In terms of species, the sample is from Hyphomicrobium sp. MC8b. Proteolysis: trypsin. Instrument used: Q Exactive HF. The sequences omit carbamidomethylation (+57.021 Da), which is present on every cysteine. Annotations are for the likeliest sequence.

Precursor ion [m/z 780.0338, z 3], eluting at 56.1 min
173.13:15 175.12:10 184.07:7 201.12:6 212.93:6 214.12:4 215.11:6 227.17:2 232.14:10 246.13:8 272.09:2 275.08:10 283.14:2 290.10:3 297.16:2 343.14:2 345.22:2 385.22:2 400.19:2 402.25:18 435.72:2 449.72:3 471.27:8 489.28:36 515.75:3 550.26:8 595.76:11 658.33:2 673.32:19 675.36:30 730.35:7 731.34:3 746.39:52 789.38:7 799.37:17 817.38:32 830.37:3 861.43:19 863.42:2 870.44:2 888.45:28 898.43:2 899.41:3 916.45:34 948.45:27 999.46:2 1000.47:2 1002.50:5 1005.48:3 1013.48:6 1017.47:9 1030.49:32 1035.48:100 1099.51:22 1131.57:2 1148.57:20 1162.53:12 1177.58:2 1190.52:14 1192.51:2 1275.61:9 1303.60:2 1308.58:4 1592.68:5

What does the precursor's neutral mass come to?
Mass (neutral) 2337.080 Da, computed as (m/z − 1.00728) × 3.

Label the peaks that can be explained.
175.12 (y1) | 232.14 (y2) | 345.22 (y3) | 402.25 (y4) | 675.36 (y6) | 746.39 (y7) | 861.43 (y8) | 948.45 (y9) | 1035.48 (y10) | 1148.57 (y11) | 201.12 (b2) | 471.27 (b4) | 673.32 (b6) | 730.35 (b7) | 817.38 (b8) | 916.45 (b9) | 1030.49 (b10) | 515.75 (b10^2) | 1190.52 (b11) | 595.76 (b11^2) | 1303.60 (b12) | 215.11 (y2-NH3) | 385.22 (y4-NH3) | 658.33 (y6-NH3) | 1017.47 (y10-H2O) | 297.16 (b3-H2O) | 799.37 (b8-H2O) | 400.19 (b8-H2O^2) | 449.72 (b9-H2O^2) | 173.13 (a2) | 789.38 (a8) | 888.45 (a9) | 1002.50 (a10) | 1162.53 (a11) | 1275.61 (a12) | 214.12 (int. VN) | 272.09 (int. SSD-H2O) | 275.08 (int. NC) | 290.10 (int. SSD)

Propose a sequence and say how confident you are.
SLNRSDGSVNCISSDALCGLGR
Confidence in the match: high, 99%
Lower-ranked matches: none found

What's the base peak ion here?
That's y10 at m/z 1035.48, in other words the last 10 residues (SSDALCGLGR), charge 1+.

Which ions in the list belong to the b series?
b2, b4, b6, b7, b8, b9, b10, b11 and b12.

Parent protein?
Molybdopterin dinucleotide-binding region (HYPDE_31478, N0BCX9, Hyphomicrobium denitrificans), residues 674 to 695.

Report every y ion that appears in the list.
y1, y2, y3, y4, y6, y7, y8, y9, y10 and y11.